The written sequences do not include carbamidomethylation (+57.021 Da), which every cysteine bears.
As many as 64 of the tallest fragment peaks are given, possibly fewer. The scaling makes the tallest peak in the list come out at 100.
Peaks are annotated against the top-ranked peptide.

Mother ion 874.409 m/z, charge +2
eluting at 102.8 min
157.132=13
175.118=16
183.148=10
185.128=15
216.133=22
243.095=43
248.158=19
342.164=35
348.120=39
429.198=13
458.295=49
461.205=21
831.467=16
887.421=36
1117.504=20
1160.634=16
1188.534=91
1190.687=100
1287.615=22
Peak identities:
mz,ion
175.118,y1+ +R
887.421,y7+
1117.504,y9+ +ET
1188.534,y10+ +A
1287.615,y11+ +V
348.120,b3+ +AEM(+15.99)
461.205,b4+ +L
Candidates, best first:
#1 AEM(+15.99)LVAETPNSWMPR | probable
PTMs: oxidation on M3; Formula: C75H118N20O24S2; Theoretical neutral mass: 1746.8069 Da; Matched intensity: 41%; Cleavages seen: 6 of 14; Neutral mass: 1746.803 Da; Order not fixed by the main ion series: A1-M3, E7-T8, P9-P14

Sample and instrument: The enzyme used for digestion was trypsin. Data were collected on Q Exactive.